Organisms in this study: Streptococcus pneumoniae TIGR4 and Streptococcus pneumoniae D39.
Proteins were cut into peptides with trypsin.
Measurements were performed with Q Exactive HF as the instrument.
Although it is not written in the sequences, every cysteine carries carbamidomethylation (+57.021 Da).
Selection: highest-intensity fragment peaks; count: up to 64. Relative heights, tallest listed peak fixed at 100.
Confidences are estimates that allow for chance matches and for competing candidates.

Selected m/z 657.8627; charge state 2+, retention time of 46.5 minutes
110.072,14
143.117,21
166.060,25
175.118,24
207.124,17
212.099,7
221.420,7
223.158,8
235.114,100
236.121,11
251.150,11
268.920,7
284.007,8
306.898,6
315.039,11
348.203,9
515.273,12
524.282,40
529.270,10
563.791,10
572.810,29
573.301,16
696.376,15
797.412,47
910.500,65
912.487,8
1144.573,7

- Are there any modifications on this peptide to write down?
  Negative.

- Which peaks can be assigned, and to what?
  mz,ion
175.12,y1
696.38,y5
797.41,y6
910.50,y7
524.28,y8++
572.81,y9++
515.27,y8-H2O++
143.12,a2
251.15,HL internal
348.20,PHL internal
110.07,H immonium

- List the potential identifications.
  1. AVPHLTTEYKR, 0.99

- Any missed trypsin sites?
  Yes; the enzyme missed 1, after K10.

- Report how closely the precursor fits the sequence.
  Referenced to the computed m/z of 657.8619, the error is +1.3 ppm.